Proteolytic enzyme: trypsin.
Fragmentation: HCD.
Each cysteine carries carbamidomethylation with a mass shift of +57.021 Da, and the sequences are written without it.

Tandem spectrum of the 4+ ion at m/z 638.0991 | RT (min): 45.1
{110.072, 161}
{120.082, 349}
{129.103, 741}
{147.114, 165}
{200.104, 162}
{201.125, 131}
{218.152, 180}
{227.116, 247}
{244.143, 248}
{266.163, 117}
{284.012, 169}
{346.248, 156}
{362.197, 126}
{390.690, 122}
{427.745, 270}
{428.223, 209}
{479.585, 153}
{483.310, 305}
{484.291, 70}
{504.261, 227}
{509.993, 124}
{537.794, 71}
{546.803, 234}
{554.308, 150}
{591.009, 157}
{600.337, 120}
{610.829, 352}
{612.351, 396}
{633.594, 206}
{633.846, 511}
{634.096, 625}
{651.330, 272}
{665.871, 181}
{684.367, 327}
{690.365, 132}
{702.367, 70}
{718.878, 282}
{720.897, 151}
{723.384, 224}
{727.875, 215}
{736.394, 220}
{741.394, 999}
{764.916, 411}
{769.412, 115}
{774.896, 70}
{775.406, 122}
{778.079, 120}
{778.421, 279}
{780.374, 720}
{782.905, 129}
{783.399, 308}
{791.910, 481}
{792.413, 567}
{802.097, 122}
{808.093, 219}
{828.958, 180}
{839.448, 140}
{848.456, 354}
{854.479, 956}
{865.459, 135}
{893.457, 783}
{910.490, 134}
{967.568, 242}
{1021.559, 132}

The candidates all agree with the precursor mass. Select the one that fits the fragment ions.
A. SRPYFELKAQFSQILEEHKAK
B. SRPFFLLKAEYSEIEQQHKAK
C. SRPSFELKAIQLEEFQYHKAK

Candidate A, SRPYFELKAQFSQILEEHKAK. Match counts for b and y ions: 27 for A, 7 for B and 8 for C.

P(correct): 0.99
Explained peaks: Imm-H 110.07, Imm-F 120.08, y1-18 129.10, y1 147.11, int AQ 200.10, y2-17 201.13, y2 218.15, b2-17 227.12, b2 244.14, int HK 266.16, y3 346.25, y6-18^2 362.20, b6^2 390.69, y7^2 427.75, y4 483.31, y8^2 484.29, b4 504.26, b9-18^2 537.79, b9^2 546.80, b10^2 610.83, y5 612.35, p-18^4 633.59, p-17^4 633.85, p-17^4 M+1 634.10, b5 651.33, b11^2 684.37, b12-18^2 718.88, y6-18 723.38, b12^2 727.88, y6 741.39, y13^2 764.92, y19^3 769.41, b19^3 778.08, int PYFELK 778.42, b6 780.37, b13-18^2 782.91, b13-17^2 783.40, b13^2 791.91, b13^2 M+1 792.41, y14^2 828.96, b14-18^2 839.45, b14^2 848.46, y7 854.48, a7 865.46, b7 893.46, y8 967.57, b8 1021.56